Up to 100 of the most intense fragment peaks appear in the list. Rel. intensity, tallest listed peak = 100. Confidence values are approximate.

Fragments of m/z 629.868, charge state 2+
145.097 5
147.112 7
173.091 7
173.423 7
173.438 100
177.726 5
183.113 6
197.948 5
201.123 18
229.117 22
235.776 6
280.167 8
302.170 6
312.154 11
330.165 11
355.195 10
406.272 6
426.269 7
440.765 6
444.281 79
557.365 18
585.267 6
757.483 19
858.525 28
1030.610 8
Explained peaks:
| m/z | ion |
|---|---|
| 147.11 | y1 |
| 444.28 | y4 |
| 557.37 | y5 |
| 757.48 | y7 |
| 858.53 | y8 |
| 1030.61 | y10 |
| 229.12 | b2 |
| 330.17 | b3 |
| 426.27 | y4-H2O |
| 312.15 | b3-H2O |
| 201.12 | a2 |
| 302.17 | a3 |
| 145.10 | int(TA-CO) |
| 173.09 | int(TA) |
Assignment: LDTATSLLPSIK
Probability correct: 0.99
Modifications: none
Chemical formula: C56H99N13O19
Calculated mass: 1257.7180 Da
Share of listed intensity explained: 60%
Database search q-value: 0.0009

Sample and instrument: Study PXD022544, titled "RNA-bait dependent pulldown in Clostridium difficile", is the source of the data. In terms of species, the sample is from Clostridioides difficile 630. Sample conditions: strain: 630; material: cell lysate; extract: RNA-bait pull-down eluate (streptavidin beads). Proteins were proteolysed with trypsin. MS/MS on Orbitrap Fusion, fragmentation by HCD.